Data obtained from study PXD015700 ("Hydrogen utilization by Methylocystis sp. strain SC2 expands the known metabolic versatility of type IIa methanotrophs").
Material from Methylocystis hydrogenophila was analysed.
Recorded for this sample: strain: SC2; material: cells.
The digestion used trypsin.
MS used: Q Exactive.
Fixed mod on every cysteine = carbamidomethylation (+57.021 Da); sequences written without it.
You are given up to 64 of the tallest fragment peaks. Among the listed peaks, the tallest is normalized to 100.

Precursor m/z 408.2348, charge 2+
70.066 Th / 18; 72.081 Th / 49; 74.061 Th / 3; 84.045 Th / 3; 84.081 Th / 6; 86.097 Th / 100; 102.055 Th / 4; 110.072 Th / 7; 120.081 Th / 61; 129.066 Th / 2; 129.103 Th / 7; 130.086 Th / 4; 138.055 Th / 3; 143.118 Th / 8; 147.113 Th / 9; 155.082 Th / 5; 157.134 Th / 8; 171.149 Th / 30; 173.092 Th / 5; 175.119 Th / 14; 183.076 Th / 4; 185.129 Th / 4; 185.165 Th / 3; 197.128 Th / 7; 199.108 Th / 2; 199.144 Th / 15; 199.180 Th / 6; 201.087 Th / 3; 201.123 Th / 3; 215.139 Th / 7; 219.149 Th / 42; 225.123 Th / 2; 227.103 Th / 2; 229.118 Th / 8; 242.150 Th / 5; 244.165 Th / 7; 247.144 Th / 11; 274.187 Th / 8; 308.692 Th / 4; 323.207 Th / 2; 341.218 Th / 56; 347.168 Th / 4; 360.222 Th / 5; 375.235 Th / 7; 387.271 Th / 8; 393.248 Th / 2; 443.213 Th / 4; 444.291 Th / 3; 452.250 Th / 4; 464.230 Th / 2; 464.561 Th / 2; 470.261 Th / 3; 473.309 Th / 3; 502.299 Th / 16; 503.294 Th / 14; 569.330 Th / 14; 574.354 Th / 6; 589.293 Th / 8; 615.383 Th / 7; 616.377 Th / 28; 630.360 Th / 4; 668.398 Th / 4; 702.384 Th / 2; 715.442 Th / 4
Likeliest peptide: FVVEPPK
Confidence: 99%
Calculated monoisotopic mass: 814.4589 Da; Matched intensity: 52%; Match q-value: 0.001; Stretches of unproven order: none
Interpreted peaks:
70.07,immonium P
72.08,immonium V
84.05,immonium E-H2O
84.08,immonium K-NH3
102.06,immonium E
120.08,immonium F
129.10,y1-H2O
130.09,y1-NH3
147.11,y1
171.15,internal-VV-CO
199.11,internal-EP-CO
199.14,internal-VV
201.12,internal-VE-CO
219.15,a2
227.10,internal-EP
229.12,internal-VE
244.17,y2
247.14,b2
323.21,y3-H2O
341.22,y3
452.25,y4-H2O
470.26,y4
569.33,y5
668.40,y6